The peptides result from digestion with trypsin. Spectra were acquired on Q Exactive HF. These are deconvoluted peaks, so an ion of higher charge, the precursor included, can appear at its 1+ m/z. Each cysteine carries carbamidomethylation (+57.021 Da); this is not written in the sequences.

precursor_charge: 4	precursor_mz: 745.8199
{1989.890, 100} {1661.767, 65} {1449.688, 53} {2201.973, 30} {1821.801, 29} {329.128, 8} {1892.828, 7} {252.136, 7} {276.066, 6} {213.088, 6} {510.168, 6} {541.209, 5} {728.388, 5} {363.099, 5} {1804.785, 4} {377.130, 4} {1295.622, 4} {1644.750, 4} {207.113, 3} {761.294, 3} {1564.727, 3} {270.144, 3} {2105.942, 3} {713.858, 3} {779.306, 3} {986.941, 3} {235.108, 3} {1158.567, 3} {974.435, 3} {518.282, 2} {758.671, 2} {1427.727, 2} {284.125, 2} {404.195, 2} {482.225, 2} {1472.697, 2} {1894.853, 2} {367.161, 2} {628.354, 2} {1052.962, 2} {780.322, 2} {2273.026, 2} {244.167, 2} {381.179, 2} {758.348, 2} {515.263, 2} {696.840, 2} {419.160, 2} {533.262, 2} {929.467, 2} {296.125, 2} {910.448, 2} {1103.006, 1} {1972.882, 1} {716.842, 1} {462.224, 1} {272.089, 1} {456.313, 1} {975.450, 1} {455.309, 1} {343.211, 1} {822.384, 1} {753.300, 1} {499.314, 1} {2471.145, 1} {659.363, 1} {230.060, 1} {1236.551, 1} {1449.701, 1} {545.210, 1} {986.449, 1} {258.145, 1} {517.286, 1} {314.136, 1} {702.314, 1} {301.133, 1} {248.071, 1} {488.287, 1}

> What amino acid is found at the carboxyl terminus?
R = arginine.

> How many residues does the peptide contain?
It has 28 residues.

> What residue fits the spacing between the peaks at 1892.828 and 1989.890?
Observed 97.062, residue mass 97.053, matched to proline (P).

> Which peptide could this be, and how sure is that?
FSCDPTAPDPACPDGPHEAGGSEERPAR, very high

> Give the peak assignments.
a2 (207.113), internal DP (213.088), internal SC-H2O (230.060), b2 (235.108), internal SC (248.071), internal CD (276.066), internal APD (284.125), internal DPT-H2O (296.125), internal DPT (314.136), internal PAC (329.128), y3 (343.211), internal SCD (363.099), internal PDGP (367.161), b3-H2O (377.130), internal APDP (381.179), internal PTAPD (482.225), y4 (499.314), b4 (510.168), y10^2+ (515.263), internal PDPAC (541.209), y5 (628.354), y13^2+ (696.840), y20^3+ (702.314), y14-NH3^2+ (716.842), y22^3+ (758.348), b7-H2O (761.294), b7 (779.306), y16-H2O^2+ (822.384), y19-H2O^2+ (986.449), y19-NH3^2+ (986.941), y20^2+ (1052.962), y11 (1158.567), y12 (1295.622), y14 (1449.688), y15 (1564.727), y16-NH3 (1644.750), y16 (1661.767), y17-NH3 (1804.785), y17 (1821.801), y18 (1892.828), y19-NH3 (1972.882), y19 (1989.890), y21 (2201.973), y22 (2273.026), y24 (2471.145)

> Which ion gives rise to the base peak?
That's y19 at m/z 1989.890, in other words the last 19 residues (PACPDGPHEAGGSEERPAR), charge 1+.